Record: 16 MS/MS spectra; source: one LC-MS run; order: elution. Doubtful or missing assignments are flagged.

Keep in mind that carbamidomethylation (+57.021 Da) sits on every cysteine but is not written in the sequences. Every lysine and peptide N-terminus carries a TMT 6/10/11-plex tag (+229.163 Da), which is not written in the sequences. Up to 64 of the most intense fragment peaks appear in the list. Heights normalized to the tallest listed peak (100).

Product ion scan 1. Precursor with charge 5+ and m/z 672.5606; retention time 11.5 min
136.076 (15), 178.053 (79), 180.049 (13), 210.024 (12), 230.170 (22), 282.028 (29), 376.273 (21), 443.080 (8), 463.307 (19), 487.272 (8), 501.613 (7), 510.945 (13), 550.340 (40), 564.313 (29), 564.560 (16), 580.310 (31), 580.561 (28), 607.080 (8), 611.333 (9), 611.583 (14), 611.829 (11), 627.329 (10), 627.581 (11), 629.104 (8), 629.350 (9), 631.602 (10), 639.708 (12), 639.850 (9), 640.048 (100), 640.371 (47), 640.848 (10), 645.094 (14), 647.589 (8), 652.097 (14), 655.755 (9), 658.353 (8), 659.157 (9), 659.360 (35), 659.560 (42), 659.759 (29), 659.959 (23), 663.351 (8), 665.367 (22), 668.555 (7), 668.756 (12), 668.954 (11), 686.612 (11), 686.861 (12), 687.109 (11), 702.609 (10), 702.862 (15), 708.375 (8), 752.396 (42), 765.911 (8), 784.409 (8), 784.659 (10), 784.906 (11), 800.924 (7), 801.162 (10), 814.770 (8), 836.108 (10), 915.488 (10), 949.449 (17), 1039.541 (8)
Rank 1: KSEETRPEDM[Oxidation]KPADTSVSDSSK isolated at M+2
Confidence: probable, 85%
Next best: KSEETRPEDMKP[Oxidation]ADTSVSDSSK isolated at M+2 - unlikely, 5%
Elemental formula: C129[13C]16H242N32[15N]4O51S
Bonds covered: 8 of 21
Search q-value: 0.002
Assignments (top candidate):
752.396,y5
659.560,precursor-CH4SO^5 M+1
550.340,y3
659.360,precursor-CH4SO^5
659.759,precursor-CH4SO^5 M+2
659.959,precursor-CH4SO^5 M+3
665.367,y4
230.170,cleaved tag
376.273,y1
463.307,y2
510.945,b9^3
668.756,precursor-NH3^5
668.954,precursor-NH3^5 M+1
836.108,b16^3
765.911,b9^2
1039.541,y8
668.555,precursor-H2O^5

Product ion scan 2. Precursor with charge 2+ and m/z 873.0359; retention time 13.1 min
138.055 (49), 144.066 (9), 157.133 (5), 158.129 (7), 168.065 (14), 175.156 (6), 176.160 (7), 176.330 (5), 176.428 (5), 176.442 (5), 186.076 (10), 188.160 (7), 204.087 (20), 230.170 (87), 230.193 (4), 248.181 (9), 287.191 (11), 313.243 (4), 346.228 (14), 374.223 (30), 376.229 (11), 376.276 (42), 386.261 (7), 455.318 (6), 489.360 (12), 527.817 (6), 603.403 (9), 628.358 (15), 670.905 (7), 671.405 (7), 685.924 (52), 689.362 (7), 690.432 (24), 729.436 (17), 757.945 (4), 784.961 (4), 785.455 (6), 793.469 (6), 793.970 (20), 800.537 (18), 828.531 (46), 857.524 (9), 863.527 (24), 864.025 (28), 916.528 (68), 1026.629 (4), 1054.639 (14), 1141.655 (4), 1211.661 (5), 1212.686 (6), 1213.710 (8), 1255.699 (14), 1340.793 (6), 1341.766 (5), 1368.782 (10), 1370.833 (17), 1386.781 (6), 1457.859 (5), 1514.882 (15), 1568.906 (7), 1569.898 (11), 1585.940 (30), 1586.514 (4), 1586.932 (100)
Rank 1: GSPKPESNIK isolated at M+1
Confidence: confident, 99%
Next best: none
Elemental formula: C69[13C]12H137N16[15N]3O22
Bonds covered: 7 of 9
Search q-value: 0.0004
Assignments:
230.170,cleaved tag
916.528,y6
685.924,y8^2
828.531,b4
376.276,y1
374.223,b2
864.025,precursor-NH3^2
690.432,y4
863.527,precursor-H2O^2
800.537,a4
729.436,y9^2
1370.833,y8
628.358,b8^2
346.228,a2
1255.699,b8
1054.639,b6
489.360,y2
287.191,b1
1368.782,b9
603.403,y3
455.318,PK internal
527.817,b6^2
1340.793,a9
1457.859,y9
1026.629,a6
1141.655,b7

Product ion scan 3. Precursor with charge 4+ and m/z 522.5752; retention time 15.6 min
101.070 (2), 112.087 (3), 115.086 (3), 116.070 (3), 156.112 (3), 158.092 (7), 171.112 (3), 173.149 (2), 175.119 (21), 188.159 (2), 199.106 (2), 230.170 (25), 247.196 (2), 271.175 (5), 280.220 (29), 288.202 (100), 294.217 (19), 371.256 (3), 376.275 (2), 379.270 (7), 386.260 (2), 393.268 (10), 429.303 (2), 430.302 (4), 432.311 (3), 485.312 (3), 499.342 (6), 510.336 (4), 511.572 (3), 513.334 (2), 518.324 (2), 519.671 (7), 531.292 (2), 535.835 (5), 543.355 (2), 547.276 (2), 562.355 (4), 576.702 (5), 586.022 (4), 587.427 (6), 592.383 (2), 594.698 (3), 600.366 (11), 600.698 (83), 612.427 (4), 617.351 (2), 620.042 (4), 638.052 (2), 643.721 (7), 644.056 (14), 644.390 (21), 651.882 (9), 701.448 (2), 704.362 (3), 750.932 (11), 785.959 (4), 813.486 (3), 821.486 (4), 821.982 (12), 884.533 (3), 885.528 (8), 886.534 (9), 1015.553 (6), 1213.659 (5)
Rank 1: not identified

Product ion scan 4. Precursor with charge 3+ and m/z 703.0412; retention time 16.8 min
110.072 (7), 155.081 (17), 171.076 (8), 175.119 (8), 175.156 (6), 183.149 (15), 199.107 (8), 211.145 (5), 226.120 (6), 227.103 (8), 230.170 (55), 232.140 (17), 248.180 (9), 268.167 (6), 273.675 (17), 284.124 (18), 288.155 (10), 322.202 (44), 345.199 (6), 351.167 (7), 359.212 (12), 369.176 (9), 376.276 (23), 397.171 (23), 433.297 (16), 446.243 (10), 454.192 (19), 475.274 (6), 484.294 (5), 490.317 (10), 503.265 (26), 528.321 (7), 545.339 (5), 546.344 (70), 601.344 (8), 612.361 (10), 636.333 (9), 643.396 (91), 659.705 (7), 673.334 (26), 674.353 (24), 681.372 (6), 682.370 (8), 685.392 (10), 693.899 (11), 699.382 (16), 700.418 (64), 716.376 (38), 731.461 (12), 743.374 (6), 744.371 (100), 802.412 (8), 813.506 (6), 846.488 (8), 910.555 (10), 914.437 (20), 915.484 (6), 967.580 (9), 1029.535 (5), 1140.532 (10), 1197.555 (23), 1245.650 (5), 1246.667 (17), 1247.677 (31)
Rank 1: DGTP[Oxidation]GAP[Oxidation]GPEGPLGPP[Oxidation]GK
Confidence: likely, 75%
Next best: another sequence or form - unlikely, 25%
Assignments:
744.371,b6
643.396,y4
546.344,y3
700.418,y5
230.170,cleaved tag
322.202,y4^2
716.376,a6
503.265,b3
673.334,b5
397.171,P[Oxidation]GPE internal
376.276,y1
1197.555,b11
914.437,b8
454.192,P[Oxidation]GPEG internal
284.124,GPE internal
155.081,GP internal
273.675,y3^2
433.297,y2
183.149,PL-CO internal
1140.532,b10
910.555,y7
967.580,y8
199.107,PE-CO internal
171.076,P[Oxidation]G internal
682.370,y12^2
227.103,PE internal
813.506,y6
345.199,b1
268.167,GPL internal
475.274,a3
211.145,PL internal
484.294,y8^2

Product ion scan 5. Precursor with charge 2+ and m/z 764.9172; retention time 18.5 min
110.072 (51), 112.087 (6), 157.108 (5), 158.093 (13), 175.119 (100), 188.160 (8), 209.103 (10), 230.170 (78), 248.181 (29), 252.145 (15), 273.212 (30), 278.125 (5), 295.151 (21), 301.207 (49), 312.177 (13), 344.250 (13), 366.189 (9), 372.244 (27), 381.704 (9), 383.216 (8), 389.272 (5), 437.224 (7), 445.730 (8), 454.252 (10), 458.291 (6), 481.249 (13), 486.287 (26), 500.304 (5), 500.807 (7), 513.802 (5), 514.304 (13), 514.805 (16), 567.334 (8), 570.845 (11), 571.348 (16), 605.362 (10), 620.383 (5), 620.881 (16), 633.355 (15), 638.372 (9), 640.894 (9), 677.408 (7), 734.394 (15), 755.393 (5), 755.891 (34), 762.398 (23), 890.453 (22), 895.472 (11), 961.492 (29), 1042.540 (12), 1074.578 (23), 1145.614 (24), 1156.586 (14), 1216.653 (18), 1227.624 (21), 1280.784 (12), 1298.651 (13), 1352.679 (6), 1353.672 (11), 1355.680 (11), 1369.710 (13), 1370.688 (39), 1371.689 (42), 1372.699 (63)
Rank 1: AANFEQALAAHR isolated at M+1
Confidence: confident, 99%
Next best: none
Elemental formula: C64[13C]4H107N20[15N]O19
Bonds covered: 11 of 11
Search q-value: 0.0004
Assignments:
175.119,y1
230.170,cleaved tag
110.072,H immonium
301.207,b1
273.212,a1
961.492,b7
372.244,b2
486.287,b3
1145.614,b9
762.398,b5
1074.578,b8
890.453,b6
1227.624,y11
295.151,y2-NH3
1216.653,b10
633.355,b4
1156.586,y10
158.093,y1-NH3
312.177,y2
344.250,a2
1042.540,y9
895.472,y8
605.362,a4
209.103,AH internal
454.252,y4
638.372,y6
366.189,y3-NH3
383.216,y3
567.334,y5
437.224,y4-NH3
112.087,R-NH3 immonium
458.291,a3
157.108,y1-H2O

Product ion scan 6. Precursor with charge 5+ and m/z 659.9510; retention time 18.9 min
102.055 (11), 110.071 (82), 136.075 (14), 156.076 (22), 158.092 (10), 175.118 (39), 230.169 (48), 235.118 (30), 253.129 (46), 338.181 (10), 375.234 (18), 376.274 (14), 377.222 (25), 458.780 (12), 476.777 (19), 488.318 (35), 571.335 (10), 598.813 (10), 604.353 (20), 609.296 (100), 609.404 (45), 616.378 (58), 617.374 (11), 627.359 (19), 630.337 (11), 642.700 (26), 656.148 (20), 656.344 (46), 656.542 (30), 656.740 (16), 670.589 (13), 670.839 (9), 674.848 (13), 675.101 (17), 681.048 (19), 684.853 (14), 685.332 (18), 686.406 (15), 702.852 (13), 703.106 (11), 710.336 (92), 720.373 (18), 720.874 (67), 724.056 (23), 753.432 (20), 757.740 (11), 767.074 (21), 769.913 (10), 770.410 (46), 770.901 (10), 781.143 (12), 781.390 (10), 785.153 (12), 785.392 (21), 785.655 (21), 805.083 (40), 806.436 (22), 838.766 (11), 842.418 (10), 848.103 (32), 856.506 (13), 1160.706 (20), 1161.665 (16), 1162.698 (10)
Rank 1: AEKEYQFKVDDEENEHQLSLR isolated at M+1
Confidence: confident, 99%
Next best: none
Elemental formula: C136[13C]12H231N34[15N]3O47
Bonds covered: 13 of 20
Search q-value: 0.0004
Assignments:
110.071,H immonium
616.378,y5
230.169,cleaved tag
656.344,precursor-NH3^5
805.083,b14^3
175.118,y1
488.318,y4
848.103,b15^3
656.542,precursor-NH3^5 M+1
642.700,b10^3
377.222,y6^2
724.056,b12^3
767.074,b13^3
604.353,b9^3
753.432,y6
656.148,precursor-H2O^5
681.048,b11^3
685.332,y11^2
375.234,y3
656.740,precursor-NH3^5 M+2
136.075,Y immonium
856.506,b8^2
458.780,b4^2
102.055,E immonium
571.335,b8^3
158.092,y1-NH3

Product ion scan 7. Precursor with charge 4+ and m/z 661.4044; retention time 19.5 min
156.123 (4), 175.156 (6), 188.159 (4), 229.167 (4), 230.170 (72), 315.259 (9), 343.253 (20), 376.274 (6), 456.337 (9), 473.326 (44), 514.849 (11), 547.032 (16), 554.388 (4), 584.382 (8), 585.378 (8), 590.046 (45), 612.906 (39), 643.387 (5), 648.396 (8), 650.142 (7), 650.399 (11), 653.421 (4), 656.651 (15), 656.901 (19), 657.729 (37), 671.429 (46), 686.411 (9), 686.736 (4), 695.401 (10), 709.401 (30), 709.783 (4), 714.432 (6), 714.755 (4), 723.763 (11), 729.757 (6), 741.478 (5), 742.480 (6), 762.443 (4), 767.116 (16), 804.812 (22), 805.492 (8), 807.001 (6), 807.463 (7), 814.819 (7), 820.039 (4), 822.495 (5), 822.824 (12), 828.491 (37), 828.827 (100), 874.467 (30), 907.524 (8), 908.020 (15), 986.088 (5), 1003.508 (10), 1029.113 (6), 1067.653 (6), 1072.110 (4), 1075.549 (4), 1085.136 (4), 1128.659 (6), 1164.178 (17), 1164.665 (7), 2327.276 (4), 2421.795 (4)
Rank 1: LLESSDEGKPVKPTPK isolated at M+1
Confidence: confident, 99%
Next best: none
Elemental formula: C108[13C]16H209N23[15N]4O34
Bonds covered: 10 of 15
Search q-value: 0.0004
Assignments:
230.170,cleaved tag
671.429,y4
590.046,y10^3
473.326,y2
612.906,y7^2
657.729,b12^3
874.467,b6
709.401,b9^2
343.253,b1
656.901,precursor-NH3^4
547.032,y9^3
767.116,y15^3
656.651,precursor-H2O^4
514.849,y5^2
723.763,b14^3
1003.508,b7
686.411,y13^3
456.337,b2
315.259,a1
585.378,b3
807.463,b11^2
376.274,y1
1029.113,y13^2
986.088,b12^2
1085.136,b14^2
820.039,y9^2
653.421,y4-H2O
554.388,KPV internal

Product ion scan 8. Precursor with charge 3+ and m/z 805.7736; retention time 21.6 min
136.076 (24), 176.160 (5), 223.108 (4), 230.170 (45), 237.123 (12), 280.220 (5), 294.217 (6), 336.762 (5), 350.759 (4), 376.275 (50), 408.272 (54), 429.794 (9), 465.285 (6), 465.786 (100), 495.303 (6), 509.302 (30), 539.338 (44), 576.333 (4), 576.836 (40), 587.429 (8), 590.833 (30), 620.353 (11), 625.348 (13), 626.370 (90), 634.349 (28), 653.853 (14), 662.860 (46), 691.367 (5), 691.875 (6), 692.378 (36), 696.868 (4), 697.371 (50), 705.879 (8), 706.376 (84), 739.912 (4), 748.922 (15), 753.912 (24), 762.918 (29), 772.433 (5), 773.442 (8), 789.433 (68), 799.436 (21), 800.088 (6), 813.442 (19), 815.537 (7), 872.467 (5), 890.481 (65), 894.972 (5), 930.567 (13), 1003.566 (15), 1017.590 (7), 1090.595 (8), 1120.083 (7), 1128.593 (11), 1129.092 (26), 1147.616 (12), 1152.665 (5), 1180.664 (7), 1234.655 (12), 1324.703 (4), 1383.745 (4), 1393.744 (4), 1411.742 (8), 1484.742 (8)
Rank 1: KLDDSYSGSLTYSYK isolated at M+1
Confidence: confident, 99%
Next best: none
Elemental formula: C101[13C]12H175N20[15N]3O34
Bonds covered: 14 of 14
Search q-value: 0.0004
Assignments:
465.786,b4^2
626.370,y3
706.376,b9^2
789.433,y4
890.481,y5
408.272,b3^2
697.371,b9-H2O^2
376.275,y1
662.860,b8^2
230.170,cleaved tag
539.338,y2
509.302,b5^2
590.833,b6^2
762.918,b10^2
634.349,b7^2
136.076,Y immonium
753.912,b10-H2O^2
799.436,precursor-H2O^3
813.442,b11^2
1003.566,y6
653.853,b8-H2O^2
930.567,b4
625.348,b7-H2O^2
1234.655,y9
1147.616,y8
1090.595,y7
1411.742,b9
1484.742,y11
587.429,b1
815.537,b3
1017.590,b5
1180.664,b6
294.217,b1^2
872.467,y5-H2O
1152.665,a6
894.972,b12^2
1324.703,b8
350.759,b2^2
1383.745,a9
1393.744,b9-H2O

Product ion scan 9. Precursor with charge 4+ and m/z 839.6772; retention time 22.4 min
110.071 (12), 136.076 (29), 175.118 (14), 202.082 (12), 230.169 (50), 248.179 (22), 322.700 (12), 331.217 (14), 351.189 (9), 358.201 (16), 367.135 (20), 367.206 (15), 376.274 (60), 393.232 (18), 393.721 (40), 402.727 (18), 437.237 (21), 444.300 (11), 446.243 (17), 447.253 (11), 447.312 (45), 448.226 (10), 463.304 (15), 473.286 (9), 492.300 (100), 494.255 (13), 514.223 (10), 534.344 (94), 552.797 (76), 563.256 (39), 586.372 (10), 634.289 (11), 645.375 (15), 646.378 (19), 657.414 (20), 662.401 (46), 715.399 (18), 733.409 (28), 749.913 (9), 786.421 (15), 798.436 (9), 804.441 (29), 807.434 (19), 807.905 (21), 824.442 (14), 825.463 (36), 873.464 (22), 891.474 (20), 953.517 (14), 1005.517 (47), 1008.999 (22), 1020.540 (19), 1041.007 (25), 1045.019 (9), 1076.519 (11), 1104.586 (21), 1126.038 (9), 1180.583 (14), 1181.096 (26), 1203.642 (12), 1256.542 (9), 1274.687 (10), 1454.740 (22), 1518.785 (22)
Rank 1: YVPGSASNVVAPVGGHDPYTGM[Oxidation]GAYQSAK isolated at M+1
Confidence: probable, 85%
Next best: YVPGSASNVVAPVGGHDP[Oxidation]YTGMGAYQSAK isolated at M+1 - unlikely, 5%; YVPGSASNVVAP[Oxidation]VGGHDPYTGMGAYQSAK isolated at M+1 - unlikely, 5%
Elemental formula: C143[13C]8H230N36[15N]2O46S
Bonds covered: 16 of 28
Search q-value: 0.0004
Assignments (top candidate):
492.300,b2
534.344,y3
376.274,y1
230.169,cleaved tag
1005.517,b8
662.401,y4
447.312,y2
563.256,PVGGHD internal
825.463,y5
804.441,b6
136.076,Y immonium
733.409,b5
1041.007,y18^2
1454.740,y12-CH4SO
1008.999,y18-CH4SO^2
873.464,b7-H2O
1104.586,b9
891.474,b7
367.135,GGHD internal
646.378,b4
393.232,b1
715.399,b5-H2O
645.375,y4-NH3
953.517,y7
1203.642,b10
322.700,y4-H2O^2
110.071,H immonium
202.082,SN internal
1076.519,y19^2
1274.687,b11
448.226,PVGGH internal
514.223,PGSASN internal
1126.038,y20^2

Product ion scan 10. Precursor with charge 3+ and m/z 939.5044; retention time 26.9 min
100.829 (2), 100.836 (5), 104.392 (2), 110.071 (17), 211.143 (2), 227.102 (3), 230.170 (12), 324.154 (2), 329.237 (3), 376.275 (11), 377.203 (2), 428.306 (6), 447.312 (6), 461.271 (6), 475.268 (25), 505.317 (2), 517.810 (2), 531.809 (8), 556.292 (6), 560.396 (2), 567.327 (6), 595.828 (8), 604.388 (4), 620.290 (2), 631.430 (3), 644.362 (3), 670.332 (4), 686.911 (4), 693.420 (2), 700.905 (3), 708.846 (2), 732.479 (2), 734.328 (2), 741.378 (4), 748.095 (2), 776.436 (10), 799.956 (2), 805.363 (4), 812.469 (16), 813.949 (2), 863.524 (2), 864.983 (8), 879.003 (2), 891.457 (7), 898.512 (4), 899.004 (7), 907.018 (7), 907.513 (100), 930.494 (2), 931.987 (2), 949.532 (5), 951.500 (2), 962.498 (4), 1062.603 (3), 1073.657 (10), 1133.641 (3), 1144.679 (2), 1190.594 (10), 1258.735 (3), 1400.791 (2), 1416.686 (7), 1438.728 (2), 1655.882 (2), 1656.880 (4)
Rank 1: VVPSEAHLAGPLPEPMAN[Deamidated]GDVEK
Confidence: confident, 99%
Next best: none
Elemental formula: C119[13C]8H204N28[15N]2O39S
Bonds covered: 16 of 22
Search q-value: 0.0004
Assignments:
475.268,b7^2
110.071,H immonium
812.469,b6
230.170,cleaved tag
376.275,y1
1190.594,y9
776.436,y5
595.828,b10^2
531.809,b8^2
1416.686,y11
891.457,y6
567.327,b9^2
428.306,b2
949.532,b7
962.498,y7
604.388,y3
700.905,b12^2
1062.603,b8
227.102,PE internal
1133.641,b9
329.237,b1
644.362,b11^2
708.846,y11^2
813.949,b14^2
1400.791,b12
505.317,y2
324.154,PEP internal
211.143,PL internal

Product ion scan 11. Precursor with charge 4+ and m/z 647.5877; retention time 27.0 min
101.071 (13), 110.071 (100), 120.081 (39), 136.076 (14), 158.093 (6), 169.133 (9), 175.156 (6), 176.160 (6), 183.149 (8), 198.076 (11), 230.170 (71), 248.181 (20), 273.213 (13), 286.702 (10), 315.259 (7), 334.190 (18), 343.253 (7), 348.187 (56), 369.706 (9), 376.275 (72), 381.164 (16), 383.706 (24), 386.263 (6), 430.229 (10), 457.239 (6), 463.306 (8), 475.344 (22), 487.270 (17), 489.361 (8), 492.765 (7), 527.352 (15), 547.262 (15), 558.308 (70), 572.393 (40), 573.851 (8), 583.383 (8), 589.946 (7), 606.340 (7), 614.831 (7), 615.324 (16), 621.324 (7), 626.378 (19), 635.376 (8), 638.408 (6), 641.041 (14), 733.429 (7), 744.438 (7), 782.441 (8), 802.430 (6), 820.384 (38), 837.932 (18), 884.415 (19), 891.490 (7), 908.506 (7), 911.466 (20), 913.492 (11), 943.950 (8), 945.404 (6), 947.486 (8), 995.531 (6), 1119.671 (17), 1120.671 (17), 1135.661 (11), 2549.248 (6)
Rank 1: EGAAHAFAQYNLDQFTPVK with a sodium ion in place of a proton (+21.982 Da) (unlocalised)
Confidence: probable, 90%
Next best: none
Assignments:
110.071,H immonium
376.275,y1
230.170,cleaved tag
558.308,b4
348.187,b5^2
572.393,y3
120.081,F immonium
820.384,b13^2
383.706,b6^2
475.344,y2
911.466,y13^2
884.415,b14^2
837.932,y12^2
487.270,b3
136.076,Y immonium
101.071,Q immonium
286.702,y3^2
457.239,b7^2

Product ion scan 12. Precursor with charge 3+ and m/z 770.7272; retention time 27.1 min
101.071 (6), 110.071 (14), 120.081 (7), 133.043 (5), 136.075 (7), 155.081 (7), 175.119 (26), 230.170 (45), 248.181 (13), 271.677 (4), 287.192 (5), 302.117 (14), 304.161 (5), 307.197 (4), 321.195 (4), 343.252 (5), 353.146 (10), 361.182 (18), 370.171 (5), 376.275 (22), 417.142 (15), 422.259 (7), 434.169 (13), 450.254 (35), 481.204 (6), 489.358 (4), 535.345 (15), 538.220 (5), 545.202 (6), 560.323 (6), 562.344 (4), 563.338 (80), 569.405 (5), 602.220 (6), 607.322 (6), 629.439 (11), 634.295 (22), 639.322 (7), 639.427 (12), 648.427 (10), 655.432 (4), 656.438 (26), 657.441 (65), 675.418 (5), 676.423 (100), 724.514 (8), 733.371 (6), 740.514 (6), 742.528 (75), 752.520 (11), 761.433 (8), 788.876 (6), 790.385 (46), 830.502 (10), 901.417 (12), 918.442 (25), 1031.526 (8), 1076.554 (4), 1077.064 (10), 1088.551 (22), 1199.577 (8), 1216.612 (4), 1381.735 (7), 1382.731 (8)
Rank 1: GYIIPGM[Oxidation]DQGLQGVCIGER isolated at M+2
Confidence: probable, 85%
Next best: GYIIP[Oxidation]GMDQGLQGVCIGER isolated at M+2 - unlikely, 10%
Elemental formula: C96[13C]4H163N26[15N]O31S2
Bonds covered: 15 of 18
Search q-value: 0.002
Assignments (top candidate):
676.423,b4
563.338,b3
790.385,y7
230.170,cleaved tag
450.254,b2
175.119,y1
918.442,y8
1088.551,y10
634.295,y5
361.182,y3
535.345,a3
417.142,PGM[Oxidation]D internal
302.117,PGM[Oxidation] internal
901.417,y8-NH3
830.502,b6
648.427,a4
1031.526,y9
1199.577,y11-NH3
422.259,a2
155.081,PG internal
136.075,Y immonium
101.071,Q immonium
545.202,PGM[Oxidation]DQ internal
733.371,y6
602.220,PGM[Oxidation]DQG internal
304.161,y2
133.043,C(cam) immonium
287.192,b1
1216.612,y11

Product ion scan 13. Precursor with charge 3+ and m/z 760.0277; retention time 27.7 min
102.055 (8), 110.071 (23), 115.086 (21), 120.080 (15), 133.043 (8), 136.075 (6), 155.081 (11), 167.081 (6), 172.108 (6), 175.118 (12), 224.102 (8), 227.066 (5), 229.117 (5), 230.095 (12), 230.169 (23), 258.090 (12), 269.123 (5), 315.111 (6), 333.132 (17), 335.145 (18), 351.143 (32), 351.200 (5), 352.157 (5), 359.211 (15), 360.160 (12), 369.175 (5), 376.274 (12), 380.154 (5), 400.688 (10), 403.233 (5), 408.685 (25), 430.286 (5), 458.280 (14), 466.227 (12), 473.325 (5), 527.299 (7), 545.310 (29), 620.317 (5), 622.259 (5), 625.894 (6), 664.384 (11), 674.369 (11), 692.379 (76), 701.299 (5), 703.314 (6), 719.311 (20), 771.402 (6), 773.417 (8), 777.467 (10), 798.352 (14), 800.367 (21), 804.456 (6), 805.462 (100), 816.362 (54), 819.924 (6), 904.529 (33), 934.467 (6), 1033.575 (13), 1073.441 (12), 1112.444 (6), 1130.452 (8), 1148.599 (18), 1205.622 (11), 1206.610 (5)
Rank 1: EVSFLVEDGPCPP[Oxidation]GVDCR
Confidence: possible, 40%
Next best: another sequence or form - possible, 60%
Assignments:
805.462,b5
692.379,b4
816.362,y7
904.529,b6
545.310,b3
408.685,y7^2
230.169,cleaved tag
719.311,y6
1148.599,b8
335.145,y2
120.080,F immonium
359.211,b1
458.280,b2
798.352,y7-H2O
1033.575,b7
258.090,PC internal
360.160,y6^2
175.118,y1
230.095,PC-CO internal
1073.441,y9
674.369,b4-H2O
664.384,a4
1205.622,b9
155.081,GP internal
777.467,a5
133.043,C(cam) immonium
102.055,E immonium
527.299,b3-H2O
315.111,GPC internal
701.299,y6-H2O
229.117,VE internal
430.286,a2

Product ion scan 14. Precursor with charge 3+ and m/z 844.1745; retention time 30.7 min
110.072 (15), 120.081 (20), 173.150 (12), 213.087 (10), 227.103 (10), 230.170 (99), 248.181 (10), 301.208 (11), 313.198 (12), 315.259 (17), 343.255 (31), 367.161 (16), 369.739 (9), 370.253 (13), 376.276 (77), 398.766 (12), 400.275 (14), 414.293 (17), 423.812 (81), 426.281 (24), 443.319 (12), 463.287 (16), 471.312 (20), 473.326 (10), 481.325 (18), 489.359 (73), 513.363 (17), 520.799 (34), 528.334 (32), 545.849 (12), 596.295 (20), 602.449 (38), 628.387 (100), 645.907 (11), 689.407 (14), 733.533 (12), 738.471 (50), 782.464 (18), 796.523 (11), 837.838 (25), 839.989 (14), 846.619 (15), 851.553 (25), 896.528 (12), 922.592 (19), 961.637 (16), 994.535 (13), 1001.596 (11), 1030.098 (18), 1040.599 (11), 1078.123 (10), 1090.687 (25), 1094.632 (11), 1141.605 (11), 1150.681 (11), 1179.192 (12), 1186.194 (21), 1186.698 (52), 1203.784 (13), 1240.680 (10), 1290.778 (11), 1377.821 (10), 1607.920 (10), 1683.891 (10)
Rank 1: LGAGPLLATESSIEDLKK isolated at M+1
Confidence: confident, 99%
Next best: none
Elemental formula: C105[13C]12H200N23[15N]3O34
Bonds covered: 14 of 17
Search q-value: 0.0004
Assignments:
230.170,cleaved tag
423.812,y3^2
376.276,y1
738.471,b6
528.334,b4
343.255,b1
851.553,b7
837.838,precursor-H2O^3
1090.687,y5
471.312,b3
922.592,b8
481.325,y4^2
1030.098,y15^2
315.259,a1
961.637,y4
846.619,y3
839.989,y11^2
400.275,b2
443.319,a3
733.533,y2
896.528,y12^2
545.849,y5^2
645.907,y7^2
1001.596,y14^2
1377.821,y8
1683.891,b15
1607.920,y10

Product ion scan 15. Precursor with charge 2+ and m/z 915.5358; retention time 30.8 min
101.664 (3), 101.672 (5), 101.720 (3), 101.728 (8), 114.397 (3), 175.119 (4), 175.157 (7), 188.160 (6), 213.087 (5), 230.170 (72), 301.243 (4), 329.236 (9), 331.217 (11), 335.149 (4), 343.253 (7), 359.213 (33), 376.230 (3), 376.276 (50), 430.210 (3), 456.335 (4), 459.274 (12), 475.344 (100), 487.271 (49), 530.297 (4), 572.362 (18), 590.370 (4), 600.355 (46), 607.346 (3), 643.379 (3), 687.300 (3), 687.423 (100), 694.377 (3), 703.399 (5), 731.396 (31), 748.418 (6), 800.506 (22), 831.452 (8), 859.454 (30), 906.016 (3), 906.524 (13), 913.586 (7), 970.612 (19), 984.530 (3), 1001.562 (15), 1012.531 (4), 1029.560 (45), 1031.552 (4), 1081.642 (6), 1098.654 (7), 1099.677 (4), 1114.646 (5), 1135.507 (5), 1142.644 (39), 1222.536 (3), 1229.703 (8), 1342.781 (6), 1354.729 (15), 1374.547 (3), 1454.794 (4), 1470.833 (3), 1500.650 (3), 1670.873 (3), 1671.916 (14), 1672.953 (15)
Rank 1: EQLMQGLLPDVK isolated at M+1
Confidence: confident, 99%
Next best: none
Elemental formula: C76[13C]8H143N17[15N]2O23S
Bonds covered: 11 of 11
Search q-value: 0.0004
Assignments:
475.344,y2
687.423,y4
230.170,cleaved tag
376.276,y1
487.271,b2
600.355,b3
1029.560,b7
1142.644,b8
359.213,b1
731.396,b4
859.454,b5
800.506,y5
970.612,y7
572.362,a3
1001.562,a7
1354.729,b10
906.524,precursor-NH3^2
459.274,a2
331.217,a1
1229.703,y9
913.586,y6
1081.642,y8-NH3
703.399,a4
213.087,PD internal
1114.646,a8
590.370,y3
1012.531,b7-NH3
430.210,LMQG internal

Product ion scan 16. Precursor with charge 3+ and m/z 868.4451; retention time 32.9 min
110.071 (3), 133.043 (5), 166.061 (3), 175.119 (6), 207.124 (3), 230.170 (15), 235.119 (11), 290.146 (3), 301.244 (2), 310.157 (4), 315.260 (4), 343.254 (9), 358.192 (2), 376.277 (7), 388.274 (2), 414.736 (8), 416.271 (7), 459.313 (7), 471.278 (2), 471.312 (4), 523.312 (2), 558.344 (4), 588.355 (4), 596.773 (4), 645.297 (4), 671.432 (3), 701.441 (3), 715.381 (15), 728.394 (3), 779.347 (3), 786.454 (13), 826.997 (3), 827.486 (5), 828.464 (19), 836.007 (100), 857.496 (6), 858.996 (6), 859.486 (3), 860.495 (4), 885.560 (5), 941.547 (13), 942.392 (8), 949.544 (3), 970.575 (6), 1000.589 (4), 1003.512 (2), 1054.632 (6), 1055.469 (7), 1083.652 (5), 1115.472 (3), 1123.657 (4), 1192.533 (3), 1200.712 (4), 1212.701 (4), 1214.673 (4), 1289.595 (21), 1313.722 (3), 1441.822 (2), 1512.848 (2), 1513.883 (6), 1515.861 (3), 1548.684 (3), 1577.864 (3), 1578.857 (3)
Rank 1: SVPSDLLLCVPHLYSCLEDR isolated at M+1
Confidence: confident, 99%
Next best: none
Elemental formula: C111[13C]4H185N28[15N]O35S2
Bonds covered: 13 of 19
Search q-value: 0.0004
Assignments:
1289.595,y10
828.464,b6
230.170,cleaved tag
715.381,b5
941.547,b7
942.392,y7
416.271,b2
1055.469,y8
175.119,y1
1054.632,b8
133.043,C(cam) immonium
1214.673,b9
596.773,y9^2
645.297,y10^2
110.071,H immonium
779.347,y6
1192.533,y9
1548.684,y12
1313.722,b10
290.146,y2
388.274,a2

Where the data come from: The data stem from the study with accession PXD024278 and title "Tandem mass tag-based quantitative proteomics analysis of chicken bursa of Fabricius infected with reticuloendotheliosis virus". The material is from Gallus gallus. The study examines how reticuloendotheliosis virus infection changes the proteome of the chicken bursa of Fabricius over time. Uninfected control chickens were compared with chickens 7, 14, 21 and 28 days after intraperitoneal infection, three chickens per group, using TMT labelling with all groups pooled in each multiplexed set. Experimental condition: strain: specific-pathogen-free chicken; material: bursa of Fabricius; fraction: 5. Proteins were proteolysed with trypsin. The measurements used Q Exactive Plus as the mass spectrometer and HCD for fragmentation.